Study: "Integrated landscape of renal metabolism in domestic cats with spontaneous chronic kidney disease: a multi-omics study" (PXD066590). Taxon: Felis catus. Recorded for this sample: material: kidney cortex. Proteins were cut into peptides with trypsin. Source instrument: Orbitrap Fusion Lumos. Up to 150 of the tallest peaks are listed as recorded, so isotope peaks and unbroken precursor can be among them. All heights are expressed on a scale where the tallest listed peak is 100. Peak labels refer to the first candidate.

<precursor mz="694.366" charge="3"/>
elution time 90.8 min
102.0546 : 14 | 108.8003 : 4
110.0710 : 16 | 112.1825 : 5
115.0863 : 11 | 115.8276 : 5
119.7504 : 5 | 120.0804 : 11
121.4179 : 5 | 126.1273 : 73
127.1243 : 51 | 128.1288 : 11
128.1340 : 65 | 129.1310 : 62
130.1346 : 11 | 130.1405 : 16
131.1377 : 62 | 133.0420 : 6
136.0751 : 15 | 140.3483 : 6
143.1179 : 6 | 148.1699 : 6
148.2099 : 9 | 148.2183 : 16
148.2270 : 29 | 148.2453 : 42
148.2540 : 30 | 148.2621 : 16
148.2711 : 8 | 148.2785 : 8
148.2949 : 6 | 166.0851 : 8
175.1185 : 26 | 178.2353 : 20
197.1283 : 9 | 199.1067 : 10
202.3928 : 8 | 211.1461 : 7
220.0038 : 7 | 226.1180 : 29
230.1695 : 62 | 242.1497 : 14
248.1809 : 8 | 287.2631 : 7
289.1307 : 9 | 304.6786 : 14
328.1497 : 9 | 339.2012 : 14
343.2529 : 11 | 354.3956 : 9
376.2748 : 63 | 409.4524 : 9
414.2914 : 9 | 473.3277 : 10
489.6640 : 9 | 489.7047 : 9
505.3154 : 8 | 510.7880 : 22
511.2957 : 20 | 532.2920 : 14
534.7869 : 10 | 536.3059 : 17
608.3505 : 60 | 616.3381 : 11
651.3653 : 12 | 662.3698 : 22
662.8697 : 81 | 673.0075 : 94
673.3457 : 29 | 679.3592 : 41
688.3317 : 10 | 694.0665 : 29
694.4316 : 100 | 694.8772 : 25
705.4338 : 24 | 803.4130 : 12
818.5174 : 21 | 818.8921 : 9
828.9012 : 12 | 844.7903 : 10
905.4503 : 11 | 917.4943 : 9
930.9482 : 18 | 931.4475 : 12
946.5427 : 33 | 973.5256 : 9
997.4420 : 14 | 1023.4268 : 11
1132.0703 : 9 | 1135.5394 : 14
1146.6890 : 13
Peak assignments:
102.0546 → immonium E
120.0804 → immonium F
126.1273 → tag reporter
127.1243 → tag reporter
128.1288 → tag reporter
128.1340 → tag reporter
129.1310 → tag reporter
130.1346 → tag reporter
130.1405 → tag reporter
131.1377 → tag reporter
175.1185 → y(1)
230.1695 → tag ion
304.6786 → y(6)++
532.2920 → b(3)
608.3505 → y(6)
651.3653 → a(4)
679.3592 → b(4)
905.4503 → b(6)
946.5427 → y(9)
1135.5394 → b(8)
Leading candidate: [TMT6plex]-SQSFPETEPQLPPAPAR
Assignment confidence: probable, 90%
Molecular formula: C90[13C]4H146N23[15N]O29 | Share of listed intensity explained: 35% | Bonds covered: 6 of 16 | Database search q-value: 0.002 | Protein's organism: Felis catus | Neutral mass: 2080.076 Da